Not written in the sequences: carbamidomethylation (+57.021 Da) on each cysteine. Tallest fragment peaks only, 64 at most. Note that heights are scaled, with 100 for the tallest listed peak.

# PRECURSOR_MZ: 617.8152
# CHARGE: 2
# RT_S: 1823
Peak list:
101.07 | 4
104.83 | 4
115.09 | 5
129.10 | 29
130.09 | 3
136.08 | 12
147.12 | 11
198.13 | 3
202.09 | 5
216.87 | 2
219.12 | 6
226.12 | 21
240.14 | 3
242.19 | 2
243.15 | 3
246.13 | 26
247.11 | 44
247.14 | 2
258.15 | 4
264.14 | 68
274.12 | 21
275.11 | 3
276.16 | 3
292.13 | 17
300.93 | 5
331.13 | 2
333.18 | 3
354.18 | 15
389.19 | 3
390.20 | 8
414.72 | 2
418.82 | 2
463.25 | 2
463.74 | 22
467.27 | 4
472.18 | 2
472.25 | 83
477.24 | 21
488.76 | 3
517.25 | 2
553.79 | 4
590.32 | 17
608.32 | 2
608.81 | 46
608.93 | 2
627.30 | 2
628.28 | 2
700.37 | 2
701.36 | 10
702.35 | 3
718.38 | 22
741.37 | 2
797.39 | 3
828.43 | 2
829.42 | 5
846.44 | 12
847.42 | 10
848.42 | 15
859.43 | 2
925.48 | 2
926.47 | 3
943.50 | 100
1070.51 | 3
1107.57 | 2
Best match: QYPQQLSGGEK
Match confidence: very high
Calculated monoisotopic mass: 1233.5990 Da
Mass error: +13.7 ppm
Matched intensity: 80%
Bond coverage: 10 of 10
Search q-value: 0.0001
Source protein: ABC transporter ATP-binding protein (BTBSAS_10224, A0A1D2KCC4)
Residues: 137-147
Taxon: Brochothrix thermosphacta
Order not shown by the fragments: none
Annotated peaks: 101.07 [a1+] | 129.10 [y1-H2O+] | 130.09 [y1-NH3+] | 136.08 [Imm-Y] | 147.12 [y1+] | 198.13 [int(PQ-CO)] | 226.12 [int(PQ)] | 258.15 [y2-H2O+] | 264.14 [a2+] | 274.12 [b2-H2O+] | 275.11 [b2-NH3+] | 276.16 [y2+] | 292.13 [b2+] | 331.13 [int(SGGE)] | 333.18 [y3+] | 354.18 [int(PQQ)] | 389.19 [b3+] | 390.20 [y4+] | 414.72 [y8-H2O++] | 463.25 [y9-H2O++] | 463.74 [y9-NH3++] | 467.27 [int(PQQL)] | 472.25 [y9++] | 477.24 [y5+] | 517.25 [b4+] | 553.79 [y10++] | 590.32 [y6+] | 608.81 [prec-H2O++] | 627.30 [b5-H2O+] | 628.28 [b5-NH3+] | 700.37 [y7-H2O+] | 701.36 [y7-NH3+] | 718.38 [y7+] | 741.37 [b6-NH3+] | 828.43 [y8-H2O+] | 829.42 [y8-NH3+] | 846.44 [y8+] | 925.48 [y9-H2O+] | 926.47 [y9-NH3+] | 943.50 [y9+] | 1070.51 [b10-H2O+]

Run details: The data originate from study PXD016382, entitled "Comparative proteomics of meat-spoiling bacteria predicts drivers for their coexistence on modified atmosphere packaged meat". Conditions of this sample: material: bacterial cells; medium: meat simulation medium; time: exponential growth phase. Digestion: trypsin. For these measurements the instrument was Q Exactive HF-X and fragmentation was done by HCD.